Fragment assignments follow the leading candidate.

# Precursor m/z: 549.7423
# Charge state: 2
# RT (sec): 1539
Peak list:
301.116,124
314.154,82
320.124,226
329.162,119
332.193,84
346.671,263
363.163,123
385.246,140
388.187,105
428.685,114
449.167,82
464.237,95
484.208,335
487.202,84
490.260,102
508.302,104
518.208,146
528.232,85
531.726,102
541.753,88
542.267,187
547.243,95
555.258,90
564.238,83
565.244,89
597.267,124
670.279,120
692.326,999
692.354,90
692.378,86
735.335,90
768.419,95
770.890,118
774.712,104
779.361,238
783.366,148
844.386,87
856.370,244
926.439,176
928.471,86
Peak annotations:
- y4+, 464.237
- y6+, 692.326
- y6++, 346.671
- y7+, 779.361
- y8+, 926.439
- b3+, 320.124
Likeliest peptide: GDFSPMTSEK
ID confidence: 90%
Modified residues: none
Monoisotopic mass: 1097.4699 Da
Matched intensity: 34%
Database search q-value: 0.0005
Order not fixed by the main ion series: G1-D2, P5-M6, T7-K10

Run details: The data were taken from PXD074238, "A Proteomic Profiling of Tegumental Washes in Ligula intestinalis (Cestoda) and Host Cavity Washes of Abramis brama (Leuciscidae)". Sample conditions: extract: PBS wash with protease inhibitors. Digestion was done with trypsin. Data acquired on timsTOF Pro.